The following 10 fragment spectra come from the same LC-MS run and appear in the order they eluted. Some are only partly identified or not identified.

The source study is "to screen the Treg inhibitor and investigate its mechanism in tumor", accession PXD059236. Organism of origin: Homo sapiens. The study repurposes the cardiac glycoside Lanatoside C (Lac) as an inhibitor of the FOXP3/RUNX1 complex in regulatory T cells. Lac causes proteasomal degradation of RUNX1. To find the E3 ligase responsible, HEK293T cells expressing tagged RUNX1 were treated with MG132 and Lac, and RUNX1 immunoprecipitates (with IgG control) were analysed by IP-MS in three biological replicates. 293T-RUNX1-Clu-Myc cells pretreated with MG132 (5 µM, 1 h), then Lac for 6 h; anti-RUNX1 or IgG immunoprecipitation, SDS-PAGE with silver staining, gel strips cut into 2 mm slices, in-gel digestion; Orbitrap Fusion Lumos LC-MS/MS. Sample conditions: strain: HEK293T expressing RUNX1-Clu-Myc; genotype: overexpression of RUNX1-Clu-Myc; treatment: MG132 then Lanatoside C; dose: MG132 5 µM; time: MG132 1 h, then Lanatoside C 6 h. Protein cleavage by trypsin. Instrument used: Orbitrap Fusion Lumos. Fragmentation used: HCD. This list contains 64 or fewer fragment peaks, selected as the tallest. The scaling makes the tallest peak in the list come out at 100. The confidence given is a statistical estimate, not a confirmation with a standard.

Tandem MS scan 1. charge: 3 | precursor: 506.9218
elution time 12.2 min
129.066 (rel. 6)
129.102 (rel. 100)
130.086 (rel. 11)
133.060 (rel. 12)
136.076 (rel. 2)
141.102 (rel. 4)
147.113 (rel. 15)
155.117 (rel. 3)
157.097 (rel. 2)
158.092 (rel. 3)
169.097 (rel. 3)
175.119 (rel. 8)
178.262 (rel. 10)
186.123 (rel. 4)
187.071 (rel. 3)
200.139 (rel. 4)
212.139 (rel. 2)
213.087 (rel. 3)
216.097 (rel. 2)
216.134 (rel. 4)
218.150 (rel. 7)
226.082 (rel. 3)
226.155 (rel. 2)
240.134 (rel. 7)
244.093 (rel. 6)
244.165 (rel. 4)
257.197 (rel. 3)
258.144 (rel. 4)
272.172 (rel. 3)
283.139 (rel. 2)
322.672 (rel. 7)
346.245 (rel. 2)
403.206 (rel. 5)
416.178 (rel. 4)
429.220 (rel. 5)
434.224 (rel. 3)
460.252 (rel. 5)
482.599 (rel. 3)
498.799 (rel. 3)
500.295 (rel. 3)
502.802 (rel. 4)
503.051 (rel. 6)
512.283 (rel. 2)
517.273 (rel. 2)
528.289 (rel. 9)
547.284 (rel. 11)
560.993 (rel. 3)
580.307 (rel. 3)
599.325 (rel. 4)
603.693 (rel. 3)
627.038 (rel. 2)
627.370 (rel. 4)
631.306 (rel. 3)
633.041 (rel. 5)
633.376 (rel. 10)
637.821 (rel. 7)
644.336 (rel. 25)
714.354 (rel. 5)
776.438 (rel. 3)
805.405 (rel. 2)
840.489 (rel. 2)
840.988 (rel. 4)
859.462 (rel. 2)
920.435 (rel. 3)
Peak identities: y1+ (147.113) | y4+ (434.224) | y8+ (805.405) | y8++ (403.206) | y9+ (920.435) | b4+ (429.220) | b5+ (528.289) | b6+ (599.325) | b7+ (714.354) | y1-H2O+ (129.102) | y1-NH3+ (130.086) | y2-H2O+ (258.144) | a5+ (500.295)
Peptide matches:
  NRASVAN[Deamidated]GGEKASEK (fairly confident)
Precursor mass error: +0.1 ppm
Bonds covered: 6 of 14
Order not fixed by the main ion series: N1-S4, G8-K11, A12-E14

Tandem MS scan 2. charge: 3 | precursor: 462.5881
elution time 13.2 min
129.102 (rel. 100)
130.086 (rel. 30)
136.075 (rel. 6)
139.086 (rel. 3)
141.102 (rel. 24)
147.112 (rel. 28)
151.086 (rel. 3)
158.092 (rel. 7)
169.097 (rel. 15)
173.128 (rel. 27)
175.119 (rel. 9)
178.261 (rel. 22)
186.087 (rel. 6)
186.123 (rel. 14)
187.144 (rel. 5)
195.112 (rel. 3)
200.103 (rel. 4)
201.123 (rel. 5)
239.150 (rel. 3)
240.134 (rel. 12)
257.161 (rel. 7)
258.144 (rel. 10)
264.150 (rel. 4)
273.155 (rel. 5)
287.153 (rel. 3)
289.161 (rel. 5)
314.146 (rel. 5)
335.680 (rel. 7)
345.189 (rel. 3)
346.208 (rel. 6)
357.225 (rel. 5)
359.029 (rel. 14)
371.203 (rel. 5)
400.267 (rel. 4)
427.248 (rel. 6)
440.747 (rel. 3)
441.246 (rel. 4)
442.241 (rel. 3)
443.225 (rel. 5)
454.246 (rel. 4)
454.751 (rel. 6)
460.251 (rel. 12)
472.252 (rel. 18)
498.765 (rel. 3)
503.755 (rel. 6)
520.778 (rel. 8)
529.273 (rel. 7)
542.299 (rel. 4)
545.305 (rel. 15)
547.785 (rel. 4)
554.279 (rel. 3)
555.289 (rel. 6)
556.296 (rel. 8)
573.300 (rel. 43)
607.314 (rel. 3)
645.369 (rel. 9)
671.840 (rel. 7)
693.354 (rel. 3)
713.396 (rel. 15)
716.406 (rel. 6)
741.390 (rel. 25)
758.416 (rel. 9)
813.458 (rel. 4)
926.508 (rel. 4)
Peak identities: y1+ (147.112) | y3+ (346.208) | y4+ (460.251) | y5+ (645.369) | y6+ (716.406) | y7+ (813.458) | b2+ (201.123) | b3+ (357.225) | b4+ (472.252) | b5+ (573.300) | b5++ (287.153) | b6++ (335.680) | b7+ (741.390) | b8+ (926.508) | b9++ (520.778) | b10++ (556.296) | y1-H2O+ (129.102) | y1-NH3+ (130.086) | y2-H2O+ (257.161) | y2-NH3+ (258.144) | y4-H2O+ (442.241) | y4-NH3+ (443.225) | b4-H2O+ (454.246) | b5-H2O+ (555.289) | b8-H2O++ (454.751) | b10-NH3++ (547.785) | a2+ (173.128) | a5+ (545.305) | a7+ (713.396) | PA-CO internal (141.102) | NA-CO internal (158.092) | PA internal (169.097) | NA internal (186.087) | AQ internal (200.103) | NAQ internal (314.146) | AK[Carbamidomethyl]N internal (371.203)
Peptide matches:
  SIRDTPAK[Carbamidomethyl]NAQK (fairly confident)
Precursor mass error: +0.1 ppm
Bonds covered: 10 of 11
Order not fixed by the main ion series: S1-I2

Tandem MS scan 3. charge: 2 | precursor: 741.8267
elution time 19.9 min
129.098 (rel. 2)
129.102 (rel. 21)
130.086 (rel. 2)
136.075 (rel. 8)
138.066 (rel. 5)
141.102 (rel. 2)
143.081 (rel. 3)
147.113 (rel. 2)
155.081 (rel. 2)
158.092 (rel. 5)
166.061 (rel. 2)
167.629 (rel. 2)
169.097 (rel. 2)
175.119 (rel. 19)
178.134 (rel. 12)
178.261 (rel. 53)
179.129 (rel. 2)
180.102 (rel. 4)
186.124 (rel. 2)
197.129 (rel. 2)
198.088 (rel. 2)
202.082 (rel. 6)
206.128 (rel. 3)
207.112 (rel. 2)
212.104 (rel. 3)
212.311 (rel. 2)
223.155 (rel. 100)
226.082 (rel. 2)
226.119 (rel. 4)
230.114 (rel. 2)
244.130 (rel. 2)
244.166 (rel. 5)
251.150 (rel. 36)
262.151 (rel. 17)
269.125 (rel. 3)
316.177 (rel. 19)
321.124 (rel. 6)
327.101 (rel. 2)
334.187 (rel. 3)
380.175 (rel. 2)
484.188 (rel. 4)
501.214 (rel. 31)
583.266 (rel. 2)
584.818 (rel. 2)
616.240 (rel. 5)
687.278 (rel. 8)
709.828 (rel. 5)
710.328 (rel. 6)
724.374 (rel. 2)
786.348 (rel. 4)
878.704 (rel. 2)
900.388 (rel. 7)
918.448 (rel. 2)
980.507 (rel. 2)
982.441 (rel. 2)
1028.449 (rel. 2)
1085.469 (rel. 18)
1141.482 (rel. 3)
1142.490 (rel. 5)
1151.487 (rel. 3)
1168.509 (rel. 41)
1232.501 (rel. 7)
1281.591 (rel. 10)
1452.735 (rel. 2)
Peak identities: y1+ (175.119) | y3+ (501.214) | y4+ (616.240) | y5+ (687.278) | y6+ (786.348) | y7+ (900.388) | y8+ (1028.449) | y9+ (1085.469) | y10+ (1232.501) | b2+ (251.150) | b5+ (583.266) | b9+ (982.441) | y1-NH3+ (158.092) | y2-NH3+ (321.124) | y3-NH3+ (484.188) | y10-CH4SO+ (1168.509) | y11-CH4SO+ (1281.591) | b3-CH4SO+ (334.187) | b3-H2O+ (380.175) | b9-CH4SO+ (918.448) | a2+ (223.155) | precursor-CH4SO++ (709.828) | YM[Dioxidation] internal (327.101) | imm(Y) (136.075) | precursor-CH4SO++ isotope (710.328)
Peptide matches:
  HIM[Oxidation]GQNVADYM[Dioxidation]R (fairly confident)
Precursor mass error: -0.2 ppm
Bonds covered: 9 of 11
Order not fixed by the main ion series: H1-I2, Y10-M11

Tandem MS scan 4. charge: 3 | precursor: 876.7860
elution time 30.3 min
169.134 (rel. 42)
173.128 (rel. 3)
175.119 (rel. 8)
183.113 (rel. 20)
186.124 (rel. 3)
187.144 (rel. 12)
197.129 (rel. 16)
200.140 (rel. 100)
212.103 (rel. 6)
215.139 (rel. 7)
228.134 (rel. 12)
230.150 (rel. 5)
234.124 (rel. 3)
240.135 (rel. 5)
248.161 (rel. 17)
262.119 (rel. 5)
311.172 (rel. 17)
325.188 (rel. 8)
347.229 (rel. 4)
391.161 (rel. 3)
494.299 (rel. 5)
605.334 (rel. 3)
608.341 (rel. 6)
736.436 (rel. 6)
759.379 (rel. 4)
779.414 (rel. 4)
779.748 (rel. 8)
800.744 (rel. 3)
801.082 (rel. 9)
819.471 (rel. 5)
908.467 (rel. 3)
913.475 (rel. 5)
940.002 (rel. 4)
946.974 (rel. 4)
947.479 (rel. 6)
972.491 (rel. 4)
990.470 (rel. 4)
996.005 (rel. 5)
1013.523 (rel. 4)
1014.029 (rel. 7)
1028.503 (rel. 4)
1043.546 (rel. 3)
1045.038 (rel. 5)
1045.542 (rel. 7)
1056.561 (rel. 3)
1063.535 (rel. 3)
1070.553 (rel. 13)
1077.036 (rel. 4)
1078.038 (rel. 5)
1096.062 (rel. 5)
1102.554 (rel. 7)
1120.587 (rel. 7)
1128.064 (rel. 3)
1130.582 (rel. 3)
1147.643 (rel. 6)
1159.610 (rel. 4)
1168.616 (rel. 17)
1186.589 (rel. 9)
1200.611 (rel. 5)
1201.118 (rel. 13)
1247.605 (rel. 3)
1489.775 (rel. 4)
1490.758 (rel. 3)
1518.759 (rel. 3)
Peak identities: y2+ (248.161) | y3+ (347.229) | y4+ (494.299) | y5+ (608.341) | y6+ (736.436) | y19++ (1102.554) | y21++ (1200.611) | y21+++ (800.744) | b2+ (228.134) | b3+ (325.188) | b8+ (913.475) | y2-H2O+ (230.150) | y7-CH4SO+ (819.471) | y19-CH4SO++ (1070.553) | y21-CH4SO++ (1168.616) | a2+ (200.140) | PVN internal (311.172) | NFE internal (391.161) | y21+++ isotope (801.082) | y21++ isotope (1201.118)
Peptide matches:
  NLPVNFEVARESGPPHM[Oxidation]KNFVTK at M+1 (fairly confident)
Bonds covered: 9 of 22
Order not fixed by the main ion series: N1-L2, N5-V8, A9-M17, T22-K23

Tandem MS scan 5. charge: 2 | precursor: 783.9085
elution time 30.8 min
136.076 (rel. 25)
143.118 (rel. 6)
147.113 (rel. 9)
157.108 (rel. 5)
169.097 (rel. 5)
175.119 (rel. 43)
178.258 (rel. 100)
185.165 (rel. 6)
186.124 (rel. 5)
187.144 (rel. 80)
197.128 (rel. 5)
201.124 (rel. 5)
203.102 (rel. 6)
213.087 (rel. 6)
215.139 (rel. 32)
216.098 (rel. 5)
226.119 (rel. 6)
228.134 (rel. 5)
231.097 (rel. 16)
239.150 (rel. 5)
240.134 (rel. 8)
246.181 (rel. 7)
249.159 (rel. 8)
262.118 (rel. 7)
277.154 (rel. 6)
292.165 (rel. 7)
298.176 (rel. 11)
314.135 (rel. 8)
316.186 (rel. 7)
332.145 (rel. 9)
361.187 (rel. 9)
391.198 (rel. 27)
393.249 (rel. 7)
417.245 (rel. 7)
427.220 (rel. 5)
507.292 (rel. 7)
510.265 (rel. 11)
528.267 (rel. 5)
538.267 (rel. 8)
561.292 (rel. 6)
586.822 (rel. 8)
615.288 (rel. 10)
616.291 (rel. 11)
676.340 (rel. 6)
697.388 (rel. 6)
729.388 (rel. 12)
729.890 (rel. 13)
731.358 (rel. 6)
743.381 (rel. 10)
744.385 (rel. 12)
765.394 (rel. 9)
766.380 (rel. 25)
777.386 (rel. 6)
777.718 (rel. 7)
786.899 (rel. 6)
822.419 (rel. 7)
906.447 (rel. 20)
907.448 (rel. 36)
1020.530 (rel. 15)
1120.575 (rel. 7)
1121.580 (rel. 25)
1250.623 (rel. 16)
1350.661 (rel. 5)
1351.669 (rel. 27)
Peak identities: y1+ (175.119) | y4+ (615.288) | y5+ (743.381) | y6+ (906.447) | y7++ (510.265) | y8+ (1120.575) | y10+ (1350.661) | b2+ (215.139) | b3+ (316.186) | b7+ (822.419) | y1-H2O+ (157.108) | b2-H2O+ (197.128) | b3-H2O+ (298.176) | b4-H2O+ (427.220) | b5-H2O+ (528.267) | a2+ (187.144) | TET-H2O internal (314.135) | TET internal (332.145) | imm(Y) (136.076) | y4+ isotope (616.291) | y5+ isotope (744.385) | y6+ isotope (907.448) | y8+ isotope (1121.580) | y10+ isotope (1351.669)
Peptide matches:
  TLTETIYKNYYR at M+2 (confident)
Bonds covered: 8 of 11
Order not fixed by the main ion series: T1-L2, N9-Y11

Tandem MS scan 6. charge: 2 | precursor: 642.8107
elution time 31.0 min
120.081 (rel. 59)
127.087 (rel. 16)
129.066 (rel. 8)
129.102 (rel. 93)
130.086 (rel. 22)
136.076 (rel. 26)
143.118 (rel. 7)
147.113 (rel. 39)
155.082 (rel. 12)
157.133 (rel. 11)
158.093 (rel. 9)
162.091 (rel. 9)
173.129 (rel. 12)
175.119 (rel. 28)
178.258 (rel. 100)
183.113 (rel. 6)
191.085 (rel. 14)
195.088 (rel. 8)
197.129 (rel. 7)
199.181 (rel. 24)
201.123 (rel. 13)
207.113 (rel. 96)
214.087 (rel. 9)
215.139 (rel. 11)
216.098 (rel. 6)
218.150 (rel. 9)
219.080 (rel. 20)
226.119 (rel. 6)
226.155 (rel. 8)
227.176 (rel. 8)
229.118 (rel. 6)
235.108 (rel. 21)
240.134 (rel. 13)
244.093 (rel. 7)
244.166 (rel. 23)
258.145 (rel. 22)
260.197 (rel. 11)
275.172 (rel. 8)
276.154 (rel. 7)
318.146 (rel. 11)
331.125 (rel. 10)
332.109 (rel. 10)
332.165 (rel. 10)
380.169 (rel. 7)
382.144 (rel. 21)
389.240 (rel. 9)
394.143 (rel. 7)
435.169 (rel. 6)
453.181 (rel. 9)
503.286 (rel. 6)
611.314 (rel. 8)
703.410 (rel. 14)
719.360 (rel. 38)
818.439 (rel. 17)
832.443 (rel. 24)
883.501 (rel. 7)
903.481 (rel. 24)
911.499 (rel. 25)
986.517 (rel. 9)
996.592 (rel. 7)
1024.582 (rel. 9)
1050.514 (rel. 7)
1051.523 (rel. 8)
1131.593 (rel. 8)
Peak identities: y1+ (147.113) | y2+ (276.154) | y3+ (389.240) | y6+ (719.360) | y7+ (832.443) | y8+ (903.481) | y9+ (1050.514) | b2+ (235.108) | b3+ (382.144) | b4+ (453.181) | y1-H2O+ (129.102) | y1-NH3+ (130.086) | y2-H2O+ (258.145) | y9-CH4SO+ (986.517) | b3-CH4SO+ (318.146) | b4-H2O+ (435.169) | a2+ (207.113) | SQD internal (331.125) | M[Oxidation]AL internal (332.165) | imm(F) (120.081) | y9+ isotope (1051.523)
Peptide matches:
  SFM[Oxidation]ALSQDIQ[Deamidated]K (leaning)
  SFM[Oxidation]ALSQ[Deamidated]DIQK (doubtful)
The fragments leave the site open.

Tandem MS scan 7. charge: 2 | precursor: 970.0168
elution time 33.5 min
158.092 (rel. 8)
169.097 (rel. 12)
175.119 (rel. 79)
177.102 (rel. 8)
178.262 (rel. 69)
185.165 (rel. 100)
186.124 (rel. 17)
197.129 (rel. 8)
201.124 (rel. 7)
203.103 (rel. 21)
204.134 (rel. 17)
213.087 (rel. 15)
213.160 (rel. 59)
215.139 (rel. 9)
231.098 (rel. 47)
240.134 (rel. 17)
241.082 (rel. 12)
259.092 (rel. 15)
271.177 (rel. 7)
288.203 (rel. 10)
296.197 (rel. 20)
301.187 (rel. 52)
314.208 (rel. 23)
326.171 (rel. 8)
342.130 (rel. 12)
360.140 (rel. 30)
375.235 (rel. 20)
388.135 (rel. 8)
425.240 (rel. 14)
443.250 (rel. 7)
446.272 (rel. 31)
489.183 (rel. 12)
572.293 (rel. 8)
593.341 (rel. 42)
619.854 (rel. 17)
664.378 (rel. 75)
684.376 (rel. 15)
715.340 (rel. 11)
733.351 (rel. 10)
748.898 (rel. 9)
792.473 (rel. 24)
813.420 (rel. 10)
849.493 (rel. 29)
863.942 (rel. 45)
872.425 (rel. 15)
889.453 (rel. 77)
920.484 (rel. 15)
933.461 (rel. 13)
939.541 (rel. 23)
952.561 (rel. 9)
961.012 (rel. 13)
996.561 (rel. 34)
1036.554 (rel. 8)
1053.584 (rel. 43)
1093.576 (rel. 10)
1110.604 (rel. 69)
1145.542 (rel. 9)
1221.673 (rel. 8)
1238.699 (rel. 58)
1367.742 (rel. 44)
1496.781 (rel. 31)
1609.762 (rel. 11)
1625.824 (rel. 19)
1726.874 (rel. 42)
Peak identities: y1+ (175.119) | y2+ (288.203) | y3+ (375.235) | y4+ (446.272) | y5+ (593.341) | y6+ (664.378) | y7+ (792.473) | y8+ (939.541) | y9+ (1053.584) | y10+ (1238.699) | y10++ (619.854) | y11+ (1367.742) | y11++ (684.376) | y12+ (1496.781) | y12++ (748.898) | y13+ (1625.824) | y13++ (813.420) | y14+ (1726.874) | y14++ (863.942) | y15++ (920.484) | b2+ (213.160) | b3+ (314.208) | b4+ (443.250) | b5+ (572.293) | y1-NH3+ (158.092) | y2-NH3+ (271.177) | y9-NH3+ (1036.554) | y10-NH3+ (1221.673) | b3-H2O+ (296.197) | b4-H2O+ (425.240) | a2+ (185.165) | precursor-H2O++ (961.012) | IT-H2O internal (197.129) | SL internal (201.124) | TE-CO internal (203.103) | TE-H2O internal (213.087) | IT internal (215.139) | TE internal (231.098) | EE-H2O internal (241.082) | EE internal (259.092) | TEE-H2O internal (342.130) | TEE internal (360.140) | EEE internal (388.135) | TEEE internal (489.183)
Peptide matches:
  VITEEEK[Carbamidomethyl]NFKAFASLR (tentative)
  VITEEEKNFK[Carbamidomethyl]AFASLR (doubtful)
The fragments leave the site open.

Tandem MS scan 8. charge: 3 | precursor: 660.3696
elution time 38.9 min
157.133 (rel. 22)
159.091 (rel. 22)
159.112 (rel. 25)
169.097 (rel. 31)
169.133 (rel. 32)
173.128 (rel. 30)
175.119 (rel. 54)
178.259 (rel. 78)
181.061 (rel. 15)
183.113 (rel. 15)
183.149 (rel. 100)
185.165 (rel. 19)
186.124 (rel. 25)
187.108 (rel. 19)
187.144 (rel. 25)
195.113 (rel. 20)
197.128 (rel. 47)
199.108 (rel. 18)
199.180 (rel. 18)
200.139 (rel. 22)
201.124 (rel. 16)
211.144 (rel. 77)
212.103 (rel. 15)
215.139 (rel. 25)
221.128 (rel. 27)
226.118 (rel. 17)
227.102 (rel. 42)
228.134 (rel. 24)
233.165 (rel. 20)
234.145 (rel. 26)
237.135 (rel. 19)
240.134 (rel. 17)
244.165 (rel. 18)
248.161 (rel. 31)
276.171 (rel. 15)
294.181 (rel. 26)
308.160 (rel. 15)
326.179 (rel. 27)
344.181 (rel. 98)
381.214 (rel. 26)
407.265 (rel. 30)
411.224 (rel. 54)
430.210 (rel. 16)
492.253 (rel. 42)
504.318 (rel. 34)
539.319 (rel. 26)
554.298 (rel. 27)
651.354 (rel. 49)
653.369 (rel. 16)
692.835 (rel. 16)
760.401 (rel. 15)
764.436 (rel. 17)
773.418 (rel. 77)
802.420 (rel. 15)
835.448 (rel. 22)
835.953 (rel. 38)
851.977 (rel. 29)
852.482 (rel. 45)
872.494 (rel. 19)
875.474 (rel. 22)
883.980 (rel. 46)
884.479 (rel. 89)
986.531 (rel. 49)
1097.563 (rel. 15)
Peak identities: y2+ (248.161) | y3+ (411.224) | y4+ (539.319) | y6+ (773.418) | y7+ (872.494) | y8+ (986.531) | y14++ (835.448) | y15++ (883.980) | b2+ (211.144) | b5+ (504.318) | b7+ (764.436) | y9-NH3+ (1097.563) | y15-CH4SO++ (851.977) | a2+ (183.149) | PPV internal (294.181) | PPVI internal (407.265) | PPVIM[Oxidation] internal (554.298) | PPPVIM[Oxidation] internal (651.354) | PPVIM[Oxidation]V internal (653.369) | y14++ isotope (835.953) | y15-CH4SO++ isotope (852.482) | y15++ isotope (884.479)
Peptide matches:
  IPPPVIM[Oxidation]VQNVSFKYTK at M+2 (confident)
Bonds covered: 10 of 16
Order not fixed by the main ion series: I1-P2, P4-V5, I6-M7, V8-Q9, S12-F13, T16-K17

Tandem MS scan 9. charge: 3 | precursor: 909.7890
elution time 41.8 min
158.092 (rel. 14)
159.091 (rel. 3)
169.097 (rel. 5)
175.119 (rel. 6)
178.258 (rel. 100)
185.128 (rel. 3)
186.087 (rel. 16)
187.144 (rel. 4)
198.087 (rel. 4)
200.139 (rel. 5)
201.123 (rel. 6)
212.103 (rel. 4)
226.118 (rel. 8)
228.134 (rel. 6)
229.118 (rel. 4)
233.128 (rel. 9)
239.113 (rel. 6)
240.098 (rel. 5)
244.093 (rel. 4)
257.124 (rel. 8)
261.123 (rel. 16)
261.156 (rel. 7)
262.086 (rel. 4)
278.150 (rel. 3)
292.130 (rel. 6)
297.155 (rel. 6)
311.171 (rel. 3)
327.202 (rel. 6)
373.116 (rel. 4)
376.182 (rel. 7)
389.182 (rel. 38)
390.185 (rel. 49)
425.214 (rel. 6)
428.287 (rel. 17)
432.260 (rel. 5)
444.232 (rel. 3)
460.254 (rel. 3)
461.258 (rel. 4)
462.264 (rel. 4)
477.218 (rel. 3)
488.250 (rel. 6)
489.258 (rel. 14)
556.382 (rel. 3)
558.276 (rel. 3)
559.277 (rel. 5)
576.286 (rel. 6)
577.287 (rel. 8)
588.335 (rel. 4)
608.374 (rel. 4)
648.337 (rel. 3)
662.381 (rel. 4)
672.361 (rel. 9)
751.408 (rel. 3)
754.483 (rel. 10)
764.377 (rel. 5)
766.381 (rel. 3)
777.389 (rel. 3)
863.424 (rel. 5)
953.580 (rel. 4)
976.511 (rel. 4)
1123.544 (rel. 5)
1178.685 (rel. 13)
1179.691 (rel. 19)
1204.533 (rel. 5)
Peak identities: y3+ (261.156) | y4+ (376.182) | y6+ (588.335) | y11+ (1204.533) | b3+ (228.134) | b8+ (863.424) | b9+ (976.511) | b10+ (1123.544) | b4-H2O+ (311.171) | a3+ (200.139)
Peptide matches:
  LGGTKQDYLM[Oxidation]LATLDENEEVIDGGK at M+2 (fairly confident)
Bonds covered: 8 of 24
Order not fixed by the main ion series: L1-G3, T4-Y8, L11-L14, D15-E19, V20-I21, G23-K25

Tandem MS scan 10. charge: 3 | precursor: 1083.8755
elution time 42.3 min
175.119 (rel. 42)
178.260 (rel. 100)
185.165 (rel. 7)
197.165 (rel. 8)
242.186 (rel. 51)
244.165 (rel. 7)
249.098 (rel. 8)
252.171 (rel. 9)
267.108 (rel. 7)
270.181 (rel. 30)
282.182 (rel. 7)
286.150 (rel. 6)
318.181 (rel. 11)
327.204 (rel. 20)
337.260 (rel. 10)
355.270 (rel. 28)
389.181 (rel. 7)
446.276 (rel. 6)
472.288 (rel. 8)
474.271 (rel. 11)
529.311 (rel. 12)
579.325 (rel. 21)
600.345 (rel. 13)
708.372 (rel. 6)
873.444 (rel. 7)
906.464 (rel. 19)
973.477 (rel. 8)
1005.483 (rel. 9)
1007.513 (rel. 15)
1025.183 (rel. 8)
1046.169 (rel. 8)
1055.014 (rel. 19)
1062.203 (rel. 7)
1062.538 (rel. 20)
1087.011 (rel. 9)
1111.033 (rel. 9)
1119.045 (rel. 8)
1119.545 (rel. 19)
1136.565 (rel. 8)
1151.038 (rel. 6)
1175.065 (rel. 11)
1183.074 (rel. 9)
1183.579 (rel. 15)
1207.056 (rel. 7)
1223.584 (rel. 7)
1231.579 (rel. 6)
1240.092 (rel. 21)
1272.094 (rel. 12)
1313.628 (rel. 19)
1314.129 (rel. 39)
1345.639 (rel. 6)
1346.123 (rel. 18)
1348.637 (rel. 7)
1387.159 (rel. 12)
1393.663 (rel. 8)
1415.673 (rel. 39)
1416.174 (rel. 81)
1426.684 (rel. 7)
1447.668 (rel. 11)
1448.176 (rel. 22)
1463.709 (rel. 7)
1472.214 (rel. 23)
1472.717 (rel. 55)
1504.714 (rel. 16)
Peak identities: y1+ (175.119) | y4+ (579.325) | y5+ (708.372) | y7+ (906.464) | y8+ (1007.513) | y9+ (1136.565) | y16++ (1005.483) | y17++ (1087.011) | y18++ (1151.038) | y20++ (1272.094) | y21++ (1345.639) | y23++ (1447.668) | b2+ (242.186) | b3+ (355.270) | y2-NH3+ (286.150) | y9-NH3+ (1119.545) | y11-CH4SO+ (1348.637) | y16-CH4SO++ (973.477) | y17-CH4SO++ (1055.014) | y18-CH4SO++ (1119.045) | y20-CH4SO++ (1240.092) | y21-CH4SO++ (1313.628) | y23-CH4SO++ (1415.673) | b3-H2O+ (337.260) | precursor-CH4SO+++ (1062.203) | IGF internal (318.181) | KIGF internal (446.276) | precursor-CH4SO+++ isotope (1062.538) | y21-CH4SO++ isotope (1314.129) | y23-CH4SO++ isotope (1416.174) | y23++ isotope (1448.176)
Peptide matches:
  LKIGFFNQQYAEQLRM[Oxidation]EETPTEYLQR at M+1 (fairly confident)
Bonds covered: 13 of 25
Order not fixed by the main ion series: L1-K2, G4-F5, N7-Q8, A11-E17, P20-T21, Y23-Q25